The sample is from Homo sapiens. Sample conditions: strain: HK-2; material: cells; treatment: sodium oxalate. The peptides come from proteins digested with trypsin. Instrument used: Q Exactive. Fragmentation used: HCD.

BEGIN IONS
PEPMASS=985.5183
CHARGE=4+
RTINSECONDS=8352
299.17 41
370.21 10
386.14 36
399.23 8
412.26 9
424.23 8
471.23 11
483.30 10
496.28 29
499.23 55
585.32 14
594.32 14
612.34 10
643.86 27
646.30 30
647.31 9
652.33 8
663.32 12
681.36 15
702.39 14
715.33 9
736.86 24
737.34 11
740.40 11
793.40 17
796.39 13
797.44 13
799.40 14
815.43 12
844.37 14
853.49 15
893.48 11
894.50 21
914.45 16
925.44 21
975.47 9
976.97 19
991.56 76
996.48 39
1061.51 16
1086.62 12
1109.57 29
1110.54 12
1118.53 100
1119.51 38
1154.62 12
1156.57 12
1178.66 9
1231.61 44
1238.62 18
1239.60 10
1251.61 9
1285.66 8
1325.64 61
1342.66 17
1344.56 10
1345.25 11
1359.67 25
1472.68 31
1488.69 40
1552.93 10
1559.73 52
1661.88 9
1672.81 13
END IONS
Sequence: SGALGSSQSDFLTPPVGGAPWAVATTVVMYPPPPPPPHR
Conf.: tentative, 60%
Other contenders: none of these - tentative, 40%
Neutral mass: 3938.044 Da
Assigned peaks:
y7	797.44
y7^2	399.23
y8	894.50
y9	991.56
y9^2	496.28
y10	1154.62
y11	1285.66
b13	1251.61
Likely interfering peptide: GQLLAEQLGFDFFEASAK (2+, m/z 986.01): b3 299.17, b4 412.26, b5 483.30, b6 612.34, y6 652.33, b7 740.40, y7 799.40, b8 853.49, y9 1061.51, y10 1118.53, y11 1231.61, y12 1359.67